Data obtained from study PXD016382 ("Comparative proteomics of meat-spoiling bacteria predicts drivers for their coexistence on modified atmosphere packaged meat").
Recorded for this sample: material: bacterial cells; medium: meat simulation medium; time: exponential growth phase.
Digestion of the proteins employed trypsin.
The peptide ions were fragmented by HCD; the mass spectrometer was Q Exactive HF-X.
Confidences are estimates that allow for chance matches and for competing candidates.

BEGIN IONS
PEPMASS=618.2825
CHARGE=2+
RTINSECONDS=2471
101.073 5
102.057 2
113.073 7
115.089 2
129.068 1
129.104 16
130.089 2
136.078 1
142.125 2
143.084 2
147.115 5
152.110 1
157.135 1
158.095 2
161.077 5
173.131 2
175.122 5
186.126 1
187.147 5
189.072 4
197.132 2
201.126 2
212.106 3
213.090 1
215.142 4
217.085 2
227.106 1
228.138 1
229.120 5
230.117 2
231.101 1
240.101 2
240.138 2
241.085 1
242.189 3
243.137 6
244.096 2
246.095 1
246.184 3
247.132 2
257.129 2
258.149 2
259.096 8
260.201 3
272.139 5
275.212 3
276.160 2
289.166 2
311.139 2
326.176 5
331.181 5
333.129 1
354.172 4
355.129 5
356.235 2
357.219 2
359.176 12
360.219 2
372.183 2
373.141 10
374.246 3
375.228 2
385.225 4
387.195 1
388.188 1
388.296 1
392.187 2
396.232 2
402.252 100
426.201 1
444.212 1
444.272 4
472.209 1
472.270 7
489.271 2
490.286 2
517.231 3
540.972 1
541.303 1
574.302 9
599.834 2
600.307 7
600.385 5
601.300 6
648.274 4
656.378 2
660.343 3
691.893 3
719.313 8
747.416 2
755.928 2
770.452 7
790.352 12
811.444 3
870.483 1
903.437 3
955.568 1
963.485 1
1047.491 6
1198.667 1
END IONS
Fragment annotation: y1 +K (147.115) | y4 +N[Ammonia-loss]GS (388.188) | y5 +E (517.231) | y6 +M (648.274) | y7 +A (719.313) | y8 +A (790.352) | y9 +L (903.437) | y11 +GS (1047.491) | b2 +GM (189.072) | b3 +G (246.095) | b4 +S (333.129) | y1-18 (129.104) | y1-17 (130.089) | a2 (161.077) | imm(E) (102.057)
Best hit: GMGSLAAMEN[Ammonia-loss]GSK (confidence 35%)